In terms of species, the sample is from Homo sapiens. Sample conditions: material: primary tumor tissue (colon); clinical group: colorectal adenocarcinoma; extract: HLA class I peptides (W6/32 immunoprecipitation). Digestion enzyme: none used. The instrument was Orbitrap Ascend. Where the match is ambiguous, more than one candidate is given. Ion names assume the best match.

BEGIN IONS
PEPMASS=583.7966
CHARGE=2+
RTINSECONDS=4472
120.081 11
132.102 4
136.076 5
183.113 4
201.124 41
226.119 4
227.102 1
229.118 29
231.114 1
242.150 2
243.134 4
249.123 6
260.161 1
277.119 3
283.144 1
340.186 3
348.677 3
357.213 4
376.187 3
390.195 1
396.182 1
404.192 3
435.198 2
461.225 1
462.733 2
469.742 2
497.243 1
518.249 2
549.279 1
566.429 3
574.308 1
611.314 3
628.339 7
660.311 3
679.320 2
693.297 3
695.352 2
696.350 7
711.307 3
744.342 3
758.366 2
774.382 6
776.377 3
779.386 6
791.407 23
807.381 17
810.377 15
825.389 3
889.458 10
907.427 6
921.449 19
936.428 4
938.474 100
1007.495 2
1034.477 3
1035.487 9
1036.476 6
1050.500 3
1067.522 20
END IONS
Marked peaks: 132.10 y1; 260.16 y2; 357.21 y3; 628.34 y5; 791.41 y6; 938.47 y7; 469.74 y7++; 1067.52 y8; 229.12 b2; 376.19 b3; 695.35 b5; 810.38 b6; 907.43 b7; 1035.49 b8; 518.25 b8++; 242.15 y2-H2O; 243.13 y2-NH3; 340.19 y3-NH3; 611.31 y5-NH3; 774.38 y6-NH3; 921.45 y7-NH3; 461.23 y7-NH3++; 1050.50 y8-NH3; 201.12 a2; 1007.50 a8; 226.12 internal PQ; 249.12 internal EF-CO; 277.12 internal EF; 435.20 internal YRD; 497.24 internal RDPQ; 120.08 imm(F); 136.08 imm(Y)
Proposed sequence: VEFYRDPQL
Reliability: very high, 99%
Mass error: +1.6 ppm | Share of listed intensity explained: 78% | Bonds covered: 8 of 8 | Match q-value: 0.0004 | From protein: Envoplakin (EVPL, Q92817) | Location: 960-968 | Species: Homo sapiens